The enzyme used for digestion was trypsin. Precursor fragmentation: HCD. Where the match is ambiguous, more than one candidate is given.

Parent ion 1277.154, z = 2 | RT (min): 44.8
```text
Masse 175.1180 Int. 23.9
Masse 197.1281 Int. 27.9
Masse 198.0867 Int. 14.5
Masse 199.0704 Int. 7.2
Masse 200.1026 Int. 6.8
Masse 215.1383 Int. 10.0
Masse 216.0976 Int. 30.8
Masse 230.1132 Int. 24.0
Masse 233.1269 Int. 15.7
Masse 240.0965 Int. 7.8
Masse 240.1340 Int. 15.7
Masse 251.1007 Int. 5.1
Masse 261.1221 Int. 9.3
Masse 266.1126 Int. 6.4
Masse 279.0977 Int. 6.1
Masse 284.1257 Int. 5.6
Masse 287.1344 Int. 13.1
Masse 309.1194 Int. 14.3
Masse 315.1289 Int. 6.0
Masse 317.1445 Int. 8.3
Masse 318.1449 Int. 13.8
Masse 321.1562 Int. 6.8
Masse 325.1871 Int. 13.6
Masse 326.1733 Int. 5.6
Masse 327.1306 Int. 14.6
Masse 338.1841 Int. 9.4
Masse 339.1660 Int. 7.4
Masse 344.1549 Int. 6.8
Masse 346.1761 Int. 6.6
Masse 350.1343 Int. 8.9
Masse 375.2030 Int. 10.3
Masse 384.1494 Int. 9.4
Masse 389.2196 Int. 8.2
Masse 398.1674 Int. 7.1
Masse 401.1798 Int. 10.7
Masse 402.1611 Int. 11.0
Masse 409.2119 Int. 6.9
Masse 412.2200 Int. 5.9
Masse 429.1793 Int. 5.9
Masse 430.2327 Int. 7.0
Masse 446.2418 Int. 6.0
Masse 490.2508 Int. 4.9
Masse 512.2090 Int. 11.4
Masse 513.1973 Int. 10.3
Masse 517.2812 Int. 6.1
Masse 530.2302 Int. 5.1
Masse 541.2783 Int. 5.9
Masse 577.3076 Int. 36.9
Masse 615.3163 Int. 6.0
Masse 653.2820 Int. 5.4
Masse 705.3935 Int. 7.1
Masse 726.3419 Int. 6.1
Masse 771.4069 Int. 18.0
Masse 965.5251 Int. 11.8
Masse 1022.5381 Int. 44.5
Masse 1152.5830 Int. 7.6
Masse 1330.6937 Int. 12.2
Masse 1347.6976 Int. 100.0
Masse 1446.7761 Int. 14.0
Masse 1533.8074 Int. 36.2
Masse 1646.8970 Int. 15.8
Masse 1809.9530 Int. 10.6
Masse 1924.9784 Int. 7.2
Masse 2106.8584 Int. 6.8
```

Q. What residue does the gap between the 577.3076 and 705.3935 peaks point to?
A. The step is 128.0859; lysine (K) has residue mass 128.0950 and matches it.

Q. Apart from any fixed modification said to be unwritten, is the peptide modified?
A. No, none.

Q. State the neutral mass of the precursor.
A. The m/z less the proton mass (1.00728), all multiplied by 2, is 2552.293 Da.

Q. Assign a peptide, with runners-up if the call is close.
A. LTQSQADYISVPVEGPYKPAAYR (99%)

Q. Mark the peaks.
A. y1 at 175.1180 | y2 at 338.1841 | y3 at 409.2119 | y5 at 577.3076 | y6 at 705.3935 | y8 at 965.5251 | y9 at 1022.5381 | y12 at 1347.6976 | y13 at 1446.7761 | y14 at 1533.8074 | y15 at 1646.8970 | y16 at 1809.9530 | y17 at 1924.9784 | b2 at 215.1383 | b4 at 430.2327 | y2-NH3 at 321.1562 | y12-NH3 at 1330.6937 | b2-H2O at 197.1281 | b3-H2O at 325.1871 | b3-NH3 at 326.1733 | b4-H2O at 412.2200 | b7-H2O at 726.3419 | int(QS-H2O) at 198.0867 | int(QA) at 200.1026 | int(QS) at 216.0976 | int(TQ) at 230.1132 | int(PY-CO) at 233.1269 | int(PAA) at 240.1340 | int(DY-CO) at 251.1007 | int(PY) at 261.1221 | int(EGP-H2O) at 266.1126 | int(DY) at 279.0977 | int(EGP) at 284.1257 | int(SQA) at 287.1344 | int(QAD) at 315.1289 | int(TQS) at 317.1445 | int(GPY) at 318.1449 | int(QSQ) at 344.1549 | int(ADY) at 350.1343 | int(PYK) at 389.2196 | int(SQAD) at 402.1611 | int(GPYK) at 446.2418